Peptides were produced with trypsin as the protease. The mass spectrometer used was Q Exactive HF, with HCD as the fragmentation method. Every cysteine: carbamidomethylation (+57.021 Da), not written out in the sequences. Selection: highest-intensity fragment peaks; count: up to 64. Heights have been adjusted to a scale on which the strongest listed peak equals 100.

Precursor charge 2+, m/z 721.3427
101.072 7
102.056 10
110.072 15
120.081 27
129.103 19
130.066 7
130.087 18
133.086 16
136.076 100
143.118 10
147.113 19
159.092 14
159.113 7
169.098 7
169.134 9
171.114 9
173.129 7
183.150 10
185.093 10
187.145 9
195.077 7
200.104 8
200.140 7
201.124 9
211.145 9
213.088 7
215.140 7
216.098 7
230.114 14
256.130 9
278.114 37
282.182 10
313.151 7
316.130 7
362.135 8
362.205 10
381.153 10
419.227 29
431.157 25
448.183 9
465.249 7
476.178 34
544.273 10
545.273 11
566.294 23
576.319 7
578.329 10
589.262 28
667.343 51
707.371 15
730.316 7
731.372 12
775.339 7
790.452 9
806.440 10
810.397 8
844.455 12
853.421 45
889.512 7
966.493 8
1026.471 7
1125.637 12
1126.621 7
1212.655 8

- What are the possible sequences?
  [Gln->pyro-Glu]-QSYNLWTFGGGTK
How sure: 99%

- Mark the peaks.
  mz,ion
136.076,imm. Y
667.343,y7
853.421,y8
278.114,int(YN)
476.178,b4
419.227,y5
589.262,b5
120.081,imm. F
566.294,y6
147.113,y1
129.103,y1-H2O
130.087,y1-NH3
159.092,imm. W
362.205,y4
448.183,a4
966.493,y9
362.135,b3
775.339,b6
216.098,int(GGT)
101.072,imm. Q

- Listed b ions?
  b3, b4, b5 and b6.

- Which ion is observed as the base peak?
  Assignment for m/z 136.076: imm. Y, i.e. the immonium ion of tyrosine.

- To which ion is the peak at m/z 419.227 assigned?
  The ion y5 accounts for m/z 419.227: the last 5 residues (GGGTK), charge 1+.